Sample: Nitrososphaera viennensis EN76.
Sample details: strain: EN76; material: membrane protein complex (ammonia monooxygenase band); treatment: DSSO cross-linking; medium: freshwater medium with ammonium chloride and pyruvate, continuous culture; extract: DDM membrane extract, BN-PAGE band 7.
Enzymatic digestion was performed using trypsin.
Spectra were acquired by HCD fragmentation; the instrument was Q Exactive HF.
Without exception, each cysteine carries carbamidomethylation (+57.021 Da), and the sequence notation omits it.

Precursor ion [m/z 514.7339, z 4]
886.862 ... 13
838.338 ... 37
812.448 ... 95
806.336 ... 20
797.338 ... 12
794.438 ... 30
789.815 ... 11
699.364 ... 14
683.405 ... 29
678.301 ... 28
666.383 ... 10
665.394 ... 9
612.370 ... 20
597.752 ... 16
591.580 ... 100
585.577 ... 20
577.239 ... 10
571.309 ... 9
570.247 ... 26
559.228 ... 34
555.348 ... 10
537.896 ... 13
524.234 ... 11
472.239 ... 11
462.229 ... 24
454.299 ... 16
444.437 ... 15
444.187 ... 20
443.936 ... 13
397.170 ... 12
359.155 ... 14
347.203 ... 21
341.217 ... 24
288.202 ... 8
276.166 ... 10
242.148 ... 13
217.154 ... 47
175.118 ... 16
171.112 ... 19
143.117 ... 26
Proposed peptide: LGLPPSDISEM[Oxidation]LASEDATR plus a calcium ion in place of two protons (+37.947 Da), site not determined
Assignment confidence: 90%
Species: Nitrososphaera viennensis
Peak annotations:
  143.117 a2+
  171.112 b2+
  175.118 y1+
  276.166 y2+
  347.203 y3+
  397.170 internal PPSD
  443.936 y16++++
  444.187 y16++++ iso1
  444.437 y16++++ iso2
  462.229 y4+
  678.301 y6+
  789.815 y14++
  806.336 y15-CH4SO++
  838.338 y15++
  886.862 y16++